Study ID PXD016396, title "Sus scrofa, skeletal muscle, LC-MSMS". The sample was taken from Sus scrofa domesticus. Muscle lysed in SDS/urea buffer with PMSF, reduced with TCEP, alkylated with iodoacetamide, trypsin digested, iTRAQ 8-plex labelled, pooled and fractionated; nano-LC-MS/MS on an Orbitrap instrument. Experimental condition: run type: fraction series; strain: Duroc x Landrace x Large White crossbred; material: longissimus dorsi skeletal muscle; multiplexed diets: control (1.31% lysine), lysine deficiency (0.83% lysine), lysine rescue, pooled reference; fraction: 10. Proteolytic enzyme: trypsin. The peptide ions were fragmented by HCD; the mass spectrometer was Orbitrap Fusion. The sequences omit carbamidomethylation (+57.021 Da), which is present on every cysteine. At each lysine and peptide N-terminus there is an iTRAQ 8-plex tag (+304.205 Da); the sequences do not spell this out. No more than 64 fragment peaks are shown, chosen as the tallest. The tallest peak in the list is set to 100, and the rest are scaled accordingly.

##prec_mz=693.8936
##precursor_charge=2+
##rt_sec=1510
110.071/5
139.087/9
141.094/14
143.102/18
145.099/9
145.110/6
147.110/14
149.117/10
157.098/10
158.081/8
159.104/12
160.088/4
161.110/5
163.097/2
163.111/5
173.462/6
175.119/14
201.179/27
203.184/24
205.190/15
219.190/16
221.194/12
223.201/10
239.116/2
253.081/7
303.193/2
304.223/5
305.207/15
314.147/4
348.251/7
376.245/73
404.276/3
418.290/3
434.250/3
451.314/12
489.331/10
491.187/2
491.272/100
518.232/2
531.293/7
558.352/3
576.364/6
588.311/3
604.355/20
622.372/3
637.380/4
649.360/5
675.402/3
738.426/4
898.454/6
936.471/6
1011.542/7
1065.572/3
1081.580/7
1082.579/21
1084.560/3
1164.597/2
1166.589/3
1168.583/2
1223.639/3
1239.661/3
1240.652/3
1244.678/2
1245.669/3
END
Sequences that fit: {"ALCTGEK": 0.90}
Modified residues: only the fixed ones; Molecular formula: C45[13C]14H103N15[15N]2O18S; Theoretical neutral mass: 1385.7798 Da; Explained intensity: 21%; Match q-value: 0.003
Matched peaks:
- 451.314: y1 +K
- 637.380: y3 +GE
- 738.426: y4 +T
- 898.454: y5 +C
- 1011.542: y6 +L
- 376.245: b1 +A
- 489.331: b2 +L
- 649.360: b3 +C
- 936.471: b6 +TGE
- 348.251: a1